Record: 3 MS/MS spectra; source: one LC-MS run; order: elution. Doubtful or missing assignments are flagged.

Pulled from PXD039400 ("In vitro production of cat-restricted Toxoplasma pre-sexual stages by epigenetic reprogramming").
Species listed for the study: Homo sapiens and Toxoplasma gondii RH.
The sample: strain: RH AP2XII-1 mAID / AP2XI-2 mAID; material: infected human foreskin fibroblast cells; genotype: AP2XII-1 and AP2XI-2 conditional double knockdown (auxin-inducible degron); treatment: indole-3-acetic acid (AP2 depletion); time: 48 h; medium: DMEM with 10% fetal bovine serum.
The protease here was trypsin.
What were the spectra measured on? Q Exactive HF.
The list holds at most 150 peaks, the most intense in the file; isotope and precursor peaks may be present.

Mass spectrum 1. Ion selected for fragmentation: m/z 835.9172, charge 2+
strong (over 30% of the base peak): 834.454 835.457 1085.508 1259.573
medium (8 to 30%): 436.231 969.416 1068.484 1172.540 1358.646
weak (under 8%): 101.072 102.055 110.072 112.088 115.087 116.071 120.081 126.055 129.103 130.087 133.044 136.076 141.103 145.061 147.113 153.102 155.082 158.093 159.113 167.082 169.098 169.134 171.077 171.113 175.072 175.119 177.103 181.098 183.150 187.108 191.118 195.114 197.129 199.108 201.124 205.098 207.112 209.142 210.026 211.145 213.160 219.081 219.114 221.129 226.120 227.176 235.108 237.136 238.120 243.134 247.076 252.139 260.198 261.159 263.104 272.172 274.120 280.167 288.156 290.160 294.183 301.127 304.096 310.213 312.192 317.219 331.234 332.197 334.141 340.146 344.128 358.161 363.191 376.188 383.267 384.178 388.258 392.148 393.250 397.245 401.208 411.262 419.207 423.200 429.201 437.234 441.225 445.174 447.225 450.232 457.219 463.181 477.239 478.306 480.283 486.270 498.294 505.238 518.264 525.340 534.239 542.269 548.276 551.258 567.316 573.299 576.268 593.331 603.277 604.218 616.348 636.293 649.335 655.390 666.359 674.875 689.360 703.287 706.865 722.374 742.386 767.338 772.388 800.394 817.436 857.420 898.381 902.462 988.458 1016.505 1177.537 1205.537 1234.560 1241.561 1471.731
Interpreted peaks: 175.119 (y1); 441.225 (y3); 542.269 (y4); 742.386 (y6); 857.420 (y7); 988.458 (y8); 1085.508 (y9); 1172.540 (y10); 1259.573 (y11); 1471.731 (y13); 199.108 (b2); 312.192 (b3); 411.262 (b4); 498.294 (b5); 1358.646 (b13); 158.093 (y1-NH3); 1068.484 (y9-NH3); 1241.561 (y11-H2O); 181.098 (b2-H2O); 294.183 (b3-H2O); 393.250 (b4-H2O); 480.283 (b5-H2O); 567.316 (b6-H2O); 171.113 (a2); 383.267 (a4); 159.113 (internal-VS-CO); 169.098 (internal-VS-H2O); 175.072 (internal-SS); 183.150 (internal-PI-CO); 187.108 (internal-VS); 201.124 (internal-TV); 211.145 (internal-PI); 213.160 (internal-IV); 219.081 (internal-MD-CO); 247.076 (internal-MD); 310.213 (internal-PIV); 344.128 (internal-PMD); 397.245 (internal-PIVS); 445.174 (internal-PMDT); 102.055 (immonium E); 110.072 (immonium H); 112.088 (immonium R-NH3)
Possible peptides:
1. TPIVSSPMDTVTEHR isolated at M+1 [near certain]
Elemental formula: C70H116N20O25S | Cleavages seen: 12 of 14 | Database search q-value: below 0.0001

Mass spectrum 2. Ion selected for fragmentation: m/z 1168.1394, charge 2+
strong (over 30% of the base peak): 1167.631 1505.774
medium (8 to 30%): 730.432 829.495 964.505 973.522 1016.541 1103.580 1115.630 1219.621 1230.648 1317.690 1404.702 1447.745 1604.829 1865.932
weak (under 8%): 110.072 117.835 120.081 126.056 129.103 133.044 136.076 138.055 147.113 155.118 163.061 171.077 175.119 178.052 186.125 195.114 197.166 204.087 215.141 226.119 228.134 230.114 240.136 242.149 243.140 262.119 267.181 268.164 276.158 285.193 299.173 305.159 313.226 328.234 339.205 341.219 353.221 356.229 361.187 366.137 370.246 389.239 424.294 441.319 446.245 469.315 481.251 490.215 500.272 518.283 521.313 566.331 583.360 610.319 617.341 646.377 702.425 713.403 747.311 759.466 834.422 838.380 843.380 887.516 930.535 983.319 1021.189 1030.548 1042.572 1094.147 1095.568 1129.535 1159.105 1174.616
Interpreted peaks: 147.113 (y1); 276.158 (y2); 389.239 (y3); 518.283 (y4); 646.377 (y5); 759.466 (y6); 887.516 (y7); 1115.630 (y9); 1230.648 (y10); 1317.690 (y11); 1404.702 (y12); 1505.774 (y13); 1604.829 (y14); 1865.932 (y16); 1103.580 (y20 2+); 186.125 (b2); 285.193 (b3); 356.229 (b4); 469.315 (b5); 583.360 (b6); 730.432 (b7); 829.495 (b8); 930.535 (b9); 1219.621 (b12); 610.319 (b12 2+); 1447.745 (b14); 973.522 (b18 2+); 129.103 (y1-H2O); 500.272 (y4-H2O); 1016.541 (y18-H2O 2+); 267.181 (b3-H2O); 268.164 (b3-NH3); 339.205 (b4-NH3); 566.331 (b6-NH3); 713.403 (b7-NH3); 964.505 (b18-H2O 2+); 328.234 (a4); 441.319 (a5); 702.425 (a7); 1159.105 (precursor-NH3 2+); 1167.631 (precursor 2+); 228.134 (internal-IN); 242.149 (internal-QL); 262.119 (internal-NF); 299.173 (internal-AIN); 341.219 (internal-GVAI); 361.187 (internal-NFV); 370.246 (internal-QLK); 120.081 (immonium F)
Possible peptides:
1. KGVAINFVTSSDVEQLKEIEK isolated at M+1 [near certain]
Elemental formula: C103H172N26O35 | Cleavages seen: 19 of 20 | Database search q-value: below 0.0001

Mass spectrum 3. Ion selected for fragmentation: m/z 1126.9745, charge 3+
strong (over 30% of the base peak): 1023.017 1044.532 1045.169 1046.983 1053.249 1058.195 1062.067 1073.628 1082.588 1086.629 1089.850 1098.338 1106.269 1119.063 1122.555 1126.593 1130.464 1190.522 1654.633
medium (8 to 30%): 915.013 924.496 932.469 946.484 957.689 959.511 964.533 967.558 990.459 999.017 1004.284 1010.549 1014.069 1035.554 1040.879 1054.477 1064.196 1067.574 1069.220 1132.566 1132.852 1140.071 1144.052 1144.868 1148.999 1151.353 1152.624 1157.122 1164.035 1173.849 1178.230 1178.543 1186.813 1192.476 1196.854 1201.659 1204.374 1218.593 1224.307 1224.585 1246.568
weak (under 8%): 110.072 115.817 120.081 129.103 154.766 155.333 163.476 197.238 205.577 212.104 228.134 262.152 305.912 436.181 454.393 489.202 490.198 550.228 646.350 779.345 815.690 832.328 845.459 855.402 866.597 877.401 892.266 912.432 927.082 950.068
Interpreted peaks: 1082.588 (y11); 932.469 (b9); 1132.566 (b11); 1035.554 (b21 2+); 129.103 (y1-H2O); 110.072 (immonium H)
Possible peptides:
1. SKM[+15.9949]SQVAPSLSALIGEAVGARLIAHAGSLTNLAK isolated at M+1 [long shot]